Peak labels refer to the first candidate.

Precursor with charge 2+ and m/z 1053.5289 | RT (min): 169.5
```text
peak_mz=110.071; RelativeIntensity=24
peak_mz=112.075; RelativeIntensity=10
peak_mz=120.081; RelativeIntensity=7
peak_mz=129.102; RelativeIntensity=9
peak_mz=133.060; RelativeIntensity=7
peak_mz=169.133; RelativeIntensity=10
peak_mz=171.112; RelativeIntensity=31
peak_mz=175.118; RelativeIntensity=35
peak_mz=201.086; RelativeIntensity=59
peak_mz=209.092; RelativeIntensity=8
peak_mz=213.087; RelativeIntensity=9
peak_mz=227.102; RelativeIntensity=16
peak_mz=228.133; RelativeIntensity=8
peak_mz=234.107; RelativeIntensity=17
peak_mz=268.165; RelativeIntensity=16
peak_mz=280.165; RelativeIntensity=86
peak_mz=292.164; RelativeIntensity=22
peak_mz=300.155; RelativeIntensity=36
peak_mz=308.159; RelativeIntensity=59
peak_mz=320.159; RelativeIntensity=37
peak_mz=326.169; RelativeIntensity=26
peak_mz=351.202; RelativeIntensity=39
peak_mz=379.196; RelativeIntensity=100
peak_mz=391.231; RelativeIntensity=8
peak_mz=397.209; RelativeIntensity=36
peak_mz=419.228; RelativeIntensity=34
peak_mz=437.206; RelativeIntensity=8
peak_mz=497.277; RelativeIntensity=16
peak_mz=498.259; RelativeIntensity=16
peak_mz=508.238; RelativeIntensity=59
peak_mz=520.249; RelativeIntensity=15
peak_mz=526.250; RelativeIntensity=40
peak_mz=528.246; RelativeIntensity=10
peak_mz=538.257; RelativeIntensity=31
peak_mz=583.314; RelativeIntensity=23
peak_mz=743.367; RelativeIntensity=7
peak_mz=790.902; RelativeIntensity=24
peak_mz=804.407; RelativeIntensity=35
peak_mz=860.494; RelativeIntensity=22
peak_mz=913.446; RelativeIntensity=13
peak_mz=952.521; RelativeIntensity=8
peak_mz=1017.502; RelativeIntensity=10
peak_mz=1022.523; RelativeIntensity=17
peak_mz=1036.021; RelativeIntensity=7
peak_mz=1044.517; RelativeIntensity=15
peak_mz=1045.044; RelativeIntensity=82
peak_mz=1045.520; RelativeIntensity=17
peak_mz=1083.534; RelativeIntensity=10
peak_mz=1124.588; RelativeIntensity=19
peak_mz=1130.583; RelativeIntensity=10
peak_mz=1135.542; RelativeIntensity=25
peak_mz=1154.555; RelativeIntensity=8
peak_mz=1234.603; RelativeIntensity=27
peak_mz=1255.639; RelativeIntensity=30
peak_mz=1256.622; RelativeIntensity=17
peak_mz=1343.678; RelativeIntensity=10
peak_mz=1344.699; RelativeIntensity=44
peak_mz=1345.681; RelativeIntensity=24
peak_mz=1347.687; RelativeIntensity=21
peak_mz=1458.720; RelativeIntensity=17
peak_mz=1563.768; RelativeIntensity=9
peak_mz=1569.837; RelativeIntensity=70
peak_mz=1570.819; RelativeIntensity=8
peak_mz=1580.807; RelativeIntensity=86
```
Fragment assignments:
mz,ion
133.060,y1
234.107,y2
583.314,y5
952.521,y9
1124.588,y11
1255.639,y12
1580.807,y15
790.902,y15^2
227.102,b2
326.169,b3
397.209,b4
526.250,b5
1154.555,b11
1563.768,y15-NH3
209.092,b2-H2O
308.159,b3-H2O
379.196,b4-H2O
508.238,b5-H2O
1044.517,p-H2O^2
268.165,internal-PVA
300.155,internal-VAE
528.246,internal-PDIMA
110.071,immonium H
Likeliest peptide: EPVAEPDIMATNGVVHVITN, confident, 99%
Modified residues: none
Molecular formula: C91H148N24O31S
Calculated monoisotopic mass: 2105.0463 Da
Precursor mass error: -1.5 ppm
Share of listed intensity explained: 41%
Cleavages seen: 10 of 19
Protein: Transforming growth factor-beta-induced protein ig-h3 (TGFBI, Q15582)
Protein positions: 611-630
Species: Homo sapiens
Neutral mass: 2105.043 Da
Order taken from the database: E1-P2, P6-I8, A10-T11, N12-V15, H16-I18

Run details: The sample is from Homo sapiens. Experimental condition: material: colorectal tissue, microdissected cells (FFPE); clinical group: adenoma. Which fragmentation method? HCD.